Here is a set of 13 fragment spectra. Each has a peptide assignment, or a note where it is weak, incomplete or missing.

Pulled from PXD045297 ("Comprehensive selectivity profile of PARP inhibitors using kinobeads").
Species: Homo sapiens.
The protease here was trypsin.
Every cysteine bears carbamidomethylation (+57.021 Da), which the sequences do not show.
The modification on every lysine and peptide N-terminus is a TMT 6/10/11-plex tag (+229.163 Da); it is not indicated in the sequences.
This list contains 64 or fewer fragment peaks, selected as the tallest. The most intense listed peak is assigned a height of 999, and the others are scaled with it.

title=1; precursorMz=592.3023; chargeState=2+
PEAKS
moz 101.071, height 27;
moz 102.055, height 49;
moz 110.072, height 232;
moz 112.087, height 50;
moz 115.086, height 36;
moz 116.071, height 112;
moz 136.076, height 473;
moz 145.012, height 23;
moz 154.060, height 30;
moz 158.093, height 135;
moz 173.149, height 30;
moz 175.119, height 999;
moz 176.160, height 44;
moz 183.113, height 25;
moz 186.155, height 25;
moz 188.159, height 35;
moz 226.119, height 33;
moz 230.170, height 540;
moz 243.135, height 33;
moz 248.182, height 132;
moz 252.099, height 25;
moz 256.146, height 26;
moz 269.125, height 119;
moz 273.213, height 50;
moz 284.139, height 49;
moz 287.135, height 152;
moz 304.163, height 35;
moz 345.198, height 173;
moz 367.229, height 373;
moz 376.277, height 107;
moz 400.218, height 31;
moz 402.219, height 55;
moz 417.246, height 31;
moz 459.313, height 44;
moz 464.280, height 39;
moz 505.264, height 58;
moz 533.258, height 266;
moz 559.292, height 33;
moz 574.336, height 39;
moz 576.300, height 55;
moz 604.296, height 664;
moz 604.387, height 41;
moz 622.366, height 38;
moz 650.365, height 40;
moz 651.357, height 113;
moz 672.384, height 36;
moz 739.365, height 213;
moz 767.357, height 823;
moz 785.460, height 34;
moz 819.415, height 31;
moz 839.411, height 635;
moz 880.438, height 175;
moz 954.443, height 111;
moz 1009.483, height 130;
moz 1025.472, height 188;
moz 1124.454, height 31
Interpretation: DGMAYIER
P(correct): 0.99
Chemical formula: C48[13C]4H83N12[15N]O16S | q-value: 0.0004
Assignments:
- 102.055: immonium E
- 112.087: immonium R-NH3
- 136.076: immonium Y
- 158.093: y1-NH3
- 175.119: y1
- 230.170: whole tag
- 243.135: int(IE)
- 287.135: y2-NH3
- 304.163: y2
- 345.198: b1
- 400.218: y3-NH3
- 402.219: b2
- 417.246: y3
- 505.264: a3
- 533.258: b3
- 576.300: a4
- 604.296: b4
- 651.357: y5
- 739.365: a5
- 767.357: b5
- 839.411: y7
- 880.438: b6
- 1009.483: b7

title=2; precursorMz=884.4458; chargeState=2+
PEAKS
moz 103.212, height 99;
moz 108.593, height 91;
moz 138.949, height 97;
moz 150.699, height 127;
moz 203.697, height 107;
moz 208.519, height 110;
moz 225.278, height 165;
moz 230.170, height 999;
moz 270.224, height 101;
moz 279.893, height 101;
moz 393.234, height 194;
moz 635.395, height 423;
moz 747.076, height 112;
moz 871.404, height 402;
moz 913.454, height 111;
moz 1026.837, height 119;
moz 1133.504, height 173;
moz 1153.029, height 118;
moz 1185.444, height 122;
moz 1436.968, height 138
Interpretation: YYEADFDSATK
P(correct): 0.75
Assignments:
- 230.170: whole tag
- 393.234: b1
- 635.395: y4
- 871.404: b5
- 1133.504: b7

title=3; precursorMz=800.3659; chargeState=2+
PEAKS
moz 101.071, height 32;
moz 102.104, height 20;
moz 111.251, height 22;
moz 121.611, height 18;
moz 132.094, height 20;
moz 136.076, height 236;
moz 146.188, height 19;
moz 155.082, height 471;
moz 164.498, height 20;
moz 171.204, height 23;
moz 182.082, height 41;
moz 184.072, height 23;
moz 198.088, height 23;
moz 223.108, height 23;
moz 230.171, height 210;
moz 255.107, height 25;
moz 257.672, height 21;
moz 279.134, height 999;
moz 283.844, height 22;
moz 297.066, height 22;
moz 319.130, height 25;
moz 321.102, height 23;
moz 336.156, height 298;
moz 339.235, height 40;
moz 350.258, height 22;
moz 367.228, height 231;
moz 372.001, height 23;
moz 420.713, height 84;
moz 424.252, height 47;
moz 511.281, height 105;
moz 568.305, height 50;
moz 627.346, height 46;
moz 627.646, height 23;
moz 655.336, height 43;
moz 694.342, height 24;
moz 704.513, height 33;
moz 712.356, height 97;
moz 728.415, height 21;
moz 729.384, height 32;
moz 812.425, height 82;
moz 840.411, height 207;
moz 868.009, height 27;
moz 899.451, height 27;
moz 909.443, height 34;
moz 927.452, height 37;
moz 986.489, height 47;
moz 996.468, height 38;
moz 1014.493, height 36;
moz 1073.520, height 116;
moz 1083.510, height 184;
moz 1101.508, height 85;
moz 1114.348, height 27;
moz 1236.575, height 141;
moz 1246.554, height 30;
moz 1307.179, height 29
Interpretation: HGSGSGQSSSYGPY
P(correct): 0.99
Chemical formula: C65[13C]4H99N18[15N]O25 | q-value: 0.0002
Assignments:
- 101.071: immonium Q
- 136.076: immonium Y
- 155.082: int(GP)
- 182.082: y1
- 230.171: whole tag
- 279.134: y2
- 336.156: y3
- 339.235: a1
- 367.228: b1
- 420.713: b7^2+
- 424.252: b2
- 511.281: b3
- 568.305: b4
- 627.346: a5
- 655.336: b5
- 694.342: b6-H2O
- 712.356: b6
- 812.425: a7
- 840.411: b7
- 899.451: a8
- 909.443: b8-H2O
- 927.452: b8
- 986.489: a9
- 996.468: b9-H2O
- 1014.493: b9
- 1073.520: a10
- 1083.510: b10-H2O
- 1101.508: b10
- 1246.554: b11-H2O

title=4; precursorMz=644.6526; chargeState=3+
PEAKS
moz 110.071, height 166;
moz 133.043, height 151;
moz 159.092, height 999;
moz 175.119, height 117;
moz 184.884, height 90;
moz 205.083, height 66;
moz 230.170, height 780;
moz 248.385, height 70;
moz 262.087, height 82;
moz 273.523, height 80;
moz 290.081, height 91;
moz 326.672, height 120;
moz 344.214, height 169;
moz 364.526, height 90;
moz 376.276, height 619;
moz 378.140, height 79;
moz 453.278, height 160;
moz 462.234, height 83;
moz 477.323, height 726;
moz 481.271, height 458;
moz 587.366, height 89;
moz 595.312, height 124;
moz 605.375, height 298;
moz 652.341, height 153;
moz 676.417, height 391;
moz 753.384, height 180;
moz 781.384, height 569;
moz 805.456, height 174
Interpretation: NHNGEWCEAQTK
P(correct): 0.99
Chemical formula: C76[13C]8H128N22[15N]2O26S | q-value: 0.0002
Assignments:
- 110.071: immonium H
- 133.043: immonium C(cam)
- 159.092: immonium W
- 230.170: whole tag
- 262.087: int(CE-CO)
- 290.081: int(CE)
- 326.672: b4^2+
- 344.214: b1
- 376.276: y1
- 453.278: a2
- 477.323: y2
- 481.271: b2
- 587.366: y3-H2O
- 595.312: b3
- 605.375: y3
- 652.341: b4
- 676.417: y4
- 753.384: a5
- 781.384: b5
- 805.456: y5

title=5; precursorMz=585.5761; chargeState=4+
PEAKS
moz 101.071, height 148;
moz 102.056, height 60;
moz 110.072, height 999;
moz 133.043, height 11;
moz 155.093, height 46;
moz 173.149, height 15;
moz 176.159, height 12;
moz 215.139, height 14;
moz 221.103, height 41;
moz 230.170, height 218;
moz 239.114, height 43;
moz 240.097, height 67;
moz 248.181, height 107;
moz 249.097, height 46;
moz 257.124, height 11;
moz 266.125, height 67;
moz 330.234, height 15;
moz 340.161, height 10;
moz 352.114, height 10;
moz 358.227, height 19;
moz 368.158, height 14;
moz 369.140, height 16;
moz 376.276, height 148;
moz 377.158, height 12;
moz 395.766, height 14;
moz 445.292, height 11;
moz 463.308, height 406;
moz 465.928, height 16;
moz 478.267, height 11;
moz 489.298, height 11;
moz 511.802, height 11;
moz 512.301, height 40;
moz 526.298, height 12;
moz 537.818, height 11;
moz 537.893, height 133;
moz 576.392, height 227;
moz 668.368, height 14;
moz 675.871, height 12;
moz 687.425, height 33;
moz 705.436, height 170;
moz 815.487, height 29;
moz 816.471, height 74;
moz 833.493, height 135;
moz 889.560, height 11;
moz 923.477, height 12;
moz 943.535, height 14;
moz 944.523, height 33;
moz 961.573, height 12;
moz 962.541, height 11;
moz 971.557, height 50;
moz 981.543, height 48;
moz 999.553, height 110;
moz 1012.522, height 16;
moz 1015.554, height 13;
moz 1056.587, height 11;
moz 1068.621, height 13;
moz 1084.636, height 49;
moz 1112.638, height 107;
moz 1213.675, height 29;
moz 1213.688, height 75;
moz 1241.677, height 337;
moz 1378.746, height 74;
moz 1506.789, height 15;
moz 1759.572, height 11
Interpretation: QGGR(+14.02)GAGATLEHQQEISK
P(correct): 0.55
Assignments:
- 101.071: immonium Q
- 102.056: immonium E
- 110.072: immonium H
- 215.139: int(TL)
- 230.170: whole tag
- 257.124: int(QQ)
- 266.125: int(HQ)
- 330.234: a1
- 358.227: b1
- 376.276: y1
- 463.308: y2
- 576.392: y3
- 687.425: y4-H2O
- 705.436: y4
- 815.487: y5-H2O
- 816.471: y5-NH3
- 833.493: y5
- 943.535: y6-H2O
- 944.523: y6-NH3
- 971.557: a9
- 981.543: b9-H2O
- 999.553: b9
- 1084.636: a10
- 1112.638: b10
- 1213.688: a11
- 1241.677: b11
- 1378.746: b12
- 1506.789: b13

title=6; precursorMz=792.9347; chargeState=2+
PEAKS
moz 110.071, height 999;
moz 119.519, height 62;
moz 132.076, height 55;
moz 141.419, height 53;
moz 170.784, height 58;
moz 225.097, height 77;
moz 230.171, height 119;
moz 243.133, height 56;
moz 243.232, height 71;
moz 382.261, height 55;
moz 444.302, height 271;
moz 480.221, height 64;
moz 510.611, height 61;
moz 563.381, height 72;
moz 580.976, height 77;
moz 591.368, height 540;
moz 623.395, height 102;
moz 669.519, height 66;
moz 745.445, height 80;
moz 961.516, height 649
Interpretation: TLFPGTDHINQL
P(correct): 0.50
Assignments:
- 110.071: immonium H
- 230.171: whole tag
- 243.133: y2-NH3
- 444.302: b2
- 480.221: int(DHIN)
- 563.381: a3
- 591.368: b3
- 745.445: b5
- 961.516: b7

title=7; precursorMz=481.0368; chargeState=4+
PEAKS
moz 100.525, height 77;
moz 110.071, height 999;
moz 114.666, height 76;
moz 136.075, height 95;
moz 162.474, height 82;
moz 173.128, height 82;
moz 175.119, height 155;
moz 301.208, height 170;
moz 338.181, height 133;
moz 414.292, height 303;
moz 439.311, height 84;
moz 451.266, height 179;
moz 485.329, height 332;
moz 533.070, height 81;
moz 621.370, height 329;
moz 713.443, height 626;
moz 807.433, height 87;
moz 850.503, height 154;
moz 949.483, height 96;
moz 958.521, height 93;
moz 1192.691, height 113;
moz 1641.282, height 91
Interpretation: ALALDHLHSLGIIYR
P(correct): 0.99
Chemical formula: C86[13C]4H146N23[15N]O22 | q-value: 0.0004
Assignments:
- 110.071: immonium H
- 136.075: immonium Y
- 175.119: y1
- 301.208: b1
- 338.181: y2
- 414.292: b2
- 451.266: y3
- 485.329: b3
- 621.370: y5
- 713.443: b5
- 850.503: b6

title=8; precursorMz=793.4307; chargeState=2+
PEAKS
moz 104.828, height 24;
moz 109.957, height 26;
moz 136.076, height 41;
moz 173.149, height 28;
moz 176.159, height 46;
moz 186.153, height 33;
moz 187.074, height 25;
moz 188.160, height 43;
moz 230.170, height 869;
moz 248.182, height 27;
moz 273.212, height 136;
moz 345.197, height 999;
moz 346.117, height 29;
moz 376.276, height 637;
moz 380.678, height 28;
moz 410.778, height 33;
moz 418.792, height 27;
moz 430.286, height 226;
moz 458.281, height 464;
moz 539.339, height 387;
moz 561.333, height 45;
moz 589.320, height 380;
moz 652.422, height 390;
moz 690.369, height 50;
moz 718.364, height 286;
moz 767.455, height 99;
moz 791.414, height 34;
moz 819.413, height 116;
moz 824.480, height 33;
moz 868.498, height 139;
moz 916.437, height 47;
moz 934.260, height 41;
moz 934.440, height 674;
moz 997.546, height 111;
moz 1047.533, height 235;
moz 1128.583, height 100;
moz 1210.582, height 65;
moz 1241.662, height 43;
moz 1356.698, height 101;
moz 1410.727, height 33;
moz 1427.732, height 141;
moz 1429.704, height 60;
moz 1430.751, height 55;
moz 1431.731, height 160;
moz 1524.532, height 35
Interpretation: DLMETDLYK
P(correct): 0.99
Chemical formula: C65[13C]8H118N12[15N]2O22S | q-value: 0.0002
Assignments:
- 136.076: immonium Y
- 230.170: whole tag
- 345.197: b1
- 376.276: y1
- 430.286: a2
- 458.281: b2
- 539.339: y2
- 561.333: a3
- 589.320: b3
- 652.422: y3
- 690.369: a4
- 718.364: b4
- 767.455: y4
- 791.414: a5
- 819.413: b5
- 868.498: y5
- 916.437: b6-H2O
- 934.440: b6
- 997.546: y6
- 1047.533: b7
- 1128.583: y7
- 1210.582: b8
- 1241.662: y8

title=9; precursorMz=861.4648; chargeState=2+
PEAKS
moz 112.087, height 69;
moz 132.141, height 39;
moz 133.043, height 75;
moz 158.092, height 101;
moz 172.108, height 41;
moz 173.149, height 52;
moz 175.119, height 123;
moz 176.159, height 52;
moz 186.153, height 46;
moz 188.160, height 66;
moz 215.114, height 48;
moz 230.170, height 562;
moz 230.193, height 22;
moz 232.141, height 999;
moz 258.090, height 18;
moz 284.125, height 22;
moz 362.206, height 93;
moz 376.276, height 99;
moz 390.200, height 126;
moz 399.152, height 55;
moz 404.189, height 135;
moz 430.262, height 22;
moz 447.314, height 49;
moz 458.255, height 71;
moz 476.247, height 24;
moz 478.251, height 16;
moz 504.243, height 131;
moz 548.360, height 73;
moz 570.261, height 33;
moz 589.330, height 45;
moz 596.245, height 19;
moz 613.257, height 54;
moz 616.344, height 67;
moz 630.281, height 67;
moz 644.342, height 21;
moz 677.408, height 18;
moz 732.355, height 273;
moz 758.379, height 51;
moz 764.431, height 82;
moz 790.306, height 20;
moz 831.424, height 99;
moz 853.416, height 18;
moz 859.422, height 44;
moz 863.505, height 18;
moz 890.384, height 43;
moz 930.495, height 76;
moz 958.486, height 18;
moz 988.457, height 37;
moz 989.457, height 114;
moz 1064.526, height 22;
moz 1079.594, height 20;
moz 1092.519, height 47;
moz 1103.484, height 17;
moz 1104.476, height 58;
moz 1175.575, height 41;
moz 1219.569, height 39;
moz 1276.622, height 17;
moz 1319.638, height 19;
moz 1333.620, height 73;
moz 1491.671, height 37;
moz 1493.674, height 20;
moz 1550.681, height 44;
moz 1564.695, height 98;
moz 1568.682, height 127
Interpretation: GGNWNTVSETAK
P(correct): 0.90
Chemical formula: C69[13C]8H122N18[15N]2O24 | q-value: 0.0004
Assignments:
- 230.170: whole tag
- 376.276: y1
- 430.262: a3
- 447.314: y2
- 458.255: b3
- 548.360: y3
- 616.344: a4
- 644.342: b4
- 677.408: y4
- 758.379: b5
- 764.431: y5
- 859.422: b6
- 863.505: y6
- 930.495: a7
- 958.486: b7

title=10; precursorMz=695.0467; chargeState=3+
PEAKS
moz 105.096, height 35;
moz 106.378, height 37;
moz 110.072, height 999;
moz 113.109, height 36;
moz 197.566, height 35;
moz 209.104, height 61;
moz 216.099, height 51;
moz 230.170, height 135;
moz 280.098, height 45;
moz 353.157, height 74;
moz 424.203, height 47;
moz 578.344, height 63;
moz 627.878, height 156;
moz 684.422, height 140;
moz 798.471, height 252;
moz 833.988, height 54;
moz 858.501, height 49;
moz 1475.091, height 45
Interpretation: DLKPENVLLDAHM(+15.99)N
P(correct): 0.90
Chemical formula: C85[13C]8H153N21[15N]2O28S | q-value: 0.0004
Assignments:
- 110.072: immonium H
- 209.104: int(AH)
- 216.099: y2-CH4SO
- 230.170: whole tag
- 280.098: y2
- 353.157: y3-CH4SO
- 578.344: b6^2+
- 627.878: b7^2+
- 684.422: b8^2+
- 798.471: b10^2+
- 833.988: b11^2+

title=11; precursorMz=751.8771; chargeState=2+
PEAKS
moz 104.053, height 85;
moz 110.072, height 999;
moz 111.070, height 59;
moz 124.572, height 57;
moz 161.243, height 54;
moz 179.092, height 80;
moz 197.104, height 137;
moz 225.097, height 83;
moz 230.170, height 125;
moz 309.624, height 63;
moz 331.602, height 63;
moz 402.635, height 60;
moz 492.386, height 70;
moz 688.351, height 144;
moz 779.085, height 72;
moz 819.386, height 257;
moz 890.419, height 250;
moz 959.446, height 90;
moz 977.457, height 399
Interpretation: NSEQMASHSAVL
P(correct): 0.80
Assignments:
- 104.053: immonium M
- 110.072: immonium H
- 197.104: int(SH-CO)
- 225.097: int(SH)
- 230.170: whole tag
- 688.351: b4
- 819.386: b5
- 890.419: b6
- 959.446: b7-H2O
- 977.457: b7

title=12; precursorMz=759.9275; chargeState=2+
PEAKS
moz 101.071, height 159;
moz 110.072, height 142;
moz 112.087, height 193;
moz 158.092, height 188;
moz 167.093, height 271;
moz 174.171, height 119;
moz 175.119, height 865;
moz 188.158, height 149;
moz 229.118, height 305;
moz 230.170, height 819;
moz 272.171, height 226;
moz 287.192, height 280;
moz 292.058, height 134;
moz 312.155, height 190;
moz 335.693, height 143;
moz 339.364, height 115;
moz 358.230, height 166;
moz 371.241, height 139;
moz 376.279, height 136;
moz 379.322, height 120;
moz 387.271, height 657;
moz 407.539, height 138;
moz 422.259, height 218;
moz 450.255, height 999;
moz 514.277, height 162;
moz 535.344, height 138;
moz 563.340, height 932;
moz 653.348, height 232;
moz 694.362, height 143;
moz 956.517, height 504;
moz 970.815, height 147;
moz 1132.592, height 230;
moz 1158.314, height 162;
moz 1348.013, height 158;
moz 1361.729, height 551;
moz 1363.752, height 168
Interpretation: GYLPTQQDVLR
P(correct): 0.99
Chemical formula: C65[13C]4H112N17[15N]O20 | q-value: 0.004
Assignments:
- 101.071: immonium Q
- 112.087: immonium R-NH3
- 158.092: y1-NH3
- 175.119: y1
- 230.170: whole tag
- 287.192: b1
- 387.271: y3
- 422.259: a2
- 450.255: b2
- 535.344: a3
- 563.340: b3
- 956.517: y8
- 1132.592: b8

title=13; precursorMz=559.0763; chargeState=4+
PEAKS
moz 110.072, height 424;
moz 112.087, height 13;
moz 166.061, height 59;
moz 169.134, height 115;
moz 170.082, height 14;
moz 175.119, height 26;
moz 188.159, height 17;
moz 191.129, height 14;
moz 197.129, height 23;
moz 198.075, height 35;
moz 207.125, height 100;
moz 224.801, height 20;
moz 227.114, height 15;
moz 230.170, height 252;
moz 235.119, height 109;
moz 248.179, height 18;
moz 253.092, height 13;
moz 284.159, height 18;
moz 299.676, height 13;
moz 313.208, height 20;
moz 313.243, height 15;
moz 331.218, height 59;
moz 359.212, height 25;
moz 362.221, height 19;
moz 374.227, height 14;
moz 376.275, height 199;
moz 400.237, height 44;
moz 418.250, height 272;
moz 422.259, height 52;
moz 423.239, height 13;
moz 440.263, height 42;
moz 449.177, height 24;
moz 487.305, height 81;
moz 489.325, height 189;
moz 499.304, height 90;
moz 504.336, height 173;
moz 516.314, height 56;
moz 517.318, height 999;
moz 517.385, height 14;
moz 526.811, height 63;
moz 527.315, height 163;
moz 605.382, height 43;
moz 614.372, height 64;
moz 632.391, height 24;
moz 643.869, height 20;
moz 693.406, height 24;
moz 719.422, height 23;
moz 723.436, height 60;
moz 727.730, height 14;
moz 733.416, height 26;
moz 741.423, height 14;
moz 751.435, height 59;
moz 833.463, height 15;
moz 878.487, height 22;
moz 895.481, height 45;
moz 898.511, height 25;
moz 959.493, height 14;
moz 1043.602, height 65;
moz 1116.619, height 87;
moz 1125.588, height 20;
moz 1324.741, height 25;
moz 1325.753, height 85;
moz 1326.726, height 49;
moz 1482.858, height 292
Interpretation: TSVPHPVSRPLNNTQK
P(correct): 0.99
Chemical formula: C92[13C]8H167N27[15N]2O28 | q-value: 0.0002
Assignments:
- 110.072: immonium H
- 112.087: immonium R-NH3
- 169.134: int(VP-CO)
- 197.129: int(VP)
- 207.125: int(PH-CO)
- 230.170: whole tag
- 235.119: int(PH)
- 284.159: int(SVP)
- 331.218: b1
- 376.275: y1
- 400.237: b2-H2O
- 418.250: b2
- 440.263: int(PVSR)
- 487.305: y2-NH3
- 489.325: a3
- 499.304: b3-H2O
- 504.336: y2
- 517.318: b3
- 605.382: y3
- 614.372: b4
- 643.869: y9^2+
- 693.406: y10^2+
- 719.422: y4
- 723.436: a5
- 733.416: b5-H2O
- 751.435: b5
- 833.463: y5
- 1043.602: y7
- 1482.858: y11